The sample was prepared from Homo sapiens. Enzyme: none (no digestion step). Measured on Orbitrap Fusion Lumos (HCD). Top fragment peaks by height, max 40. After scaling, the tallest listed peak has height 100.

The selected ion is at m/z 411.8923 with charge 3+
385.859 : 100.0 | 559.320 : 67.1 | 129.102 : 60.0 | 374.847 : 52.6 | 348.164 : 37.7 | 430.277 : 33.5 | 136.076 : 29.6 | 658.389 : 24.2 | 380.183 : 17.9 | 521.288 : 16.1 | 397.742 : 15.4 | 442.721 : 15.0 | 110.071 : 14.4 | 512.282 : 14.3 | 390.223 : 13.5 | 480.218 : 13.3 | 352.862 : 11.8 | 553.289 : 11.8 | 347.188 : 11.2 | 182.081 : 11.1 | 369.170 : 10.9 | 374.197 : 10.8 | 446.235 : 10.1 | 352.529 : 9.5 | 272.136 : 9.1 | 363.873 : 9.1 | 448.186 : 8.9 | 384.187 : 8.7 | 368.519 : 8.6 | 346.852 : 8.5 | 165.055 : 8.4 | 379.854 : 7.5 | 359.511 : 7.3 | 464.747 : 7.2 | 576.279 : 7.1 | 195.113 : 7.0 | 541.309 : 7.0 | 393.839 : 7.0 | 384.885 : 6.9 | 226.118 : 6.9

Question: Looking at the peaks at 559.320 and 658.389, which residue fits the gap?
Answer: The peaks are 99.069 apart, matching valine (V) with residue mass 99.068.

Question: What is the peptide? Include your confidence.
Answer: KM[+15.9949]GDKVEARAI 99%

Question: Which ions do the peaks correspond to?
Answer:
mz,ion
384.19,b4-CH4SO
430.28,y4
448.19,b4
512.28,b5-CH4SO
521.29,y10-CH4SO(2+)
541.31,y5-H2O
553.29,y10(2+)
559.32,y5
576.28,b5
658.39,y6

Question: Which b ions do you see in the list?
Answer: b4 and b5.